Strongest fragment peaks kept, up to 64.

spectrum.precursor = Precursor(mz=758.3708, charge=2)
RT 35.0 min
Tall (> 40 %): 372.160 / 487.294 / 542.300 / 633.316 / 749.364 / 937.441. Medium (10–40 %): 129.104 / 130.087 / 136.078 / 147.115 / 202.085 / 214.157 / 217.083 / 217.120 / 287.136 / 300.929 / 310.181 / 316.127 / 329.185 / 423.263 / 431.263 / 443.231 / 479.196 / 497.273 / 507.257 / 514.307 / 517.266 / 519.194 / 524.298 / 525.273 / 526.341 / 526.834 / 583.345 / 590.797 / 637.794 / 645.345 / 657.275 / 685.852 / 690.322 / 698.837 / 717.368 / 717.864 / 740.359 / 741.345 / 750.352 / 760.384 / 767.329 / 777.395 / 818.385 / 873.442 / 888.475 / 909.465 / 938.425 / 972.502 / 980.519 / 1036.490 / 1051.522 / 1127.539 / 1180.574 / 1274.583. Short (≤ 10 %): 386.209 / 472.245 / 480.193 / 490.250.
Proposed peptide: QLM(ox)M(ox)AEQQTLYK
ID confidence: 0.99
Mods: oxidation on M3 and oxidation on M4
Molecular formula: C64H106N16O22S2
Mass error: +10.6 ppm
Share of listed intensity explained: 26%
Backbone bonds with an ion: 8 of 11
From protein: Membrane protein insertase YidC (yidC, A0ABP2B8R5)
Organism: Leuconostoc gasicomitatum
Precursor neutral mass: 1514.727 Da
Labelled peaks:
129.104 y1-H2O
130.087 y1-NH3
136.078 imm. Y
147.115 y1
214.157 a2
310.181 y2
372.160 b3-NH3
423.263 y3
519.194 b4-NH3
524.298 y4
637.794 y10^2+
749.364 precursor-H2O^2+
909.465 y7
980.519 y8
1127.539 y9
1274.583 y10

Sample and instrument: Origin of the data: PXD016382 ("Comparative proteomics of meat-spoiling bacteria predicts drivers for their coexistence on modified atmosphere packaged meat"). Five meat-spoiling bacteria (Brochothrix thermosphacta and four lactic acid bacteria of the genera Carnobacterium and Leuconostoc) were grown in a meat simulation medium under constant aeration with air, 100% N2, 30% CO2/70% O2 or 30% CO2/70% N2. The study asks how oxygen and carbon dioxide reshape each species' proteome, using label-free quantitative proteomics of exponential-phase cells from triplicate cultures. Sample details: material: bacterial cells; medium: meat simulation medium; time: exponential growth phase. Proteolysis: trypsin. MS instrument: Q Exactive HF-X | fragmentation: HCD.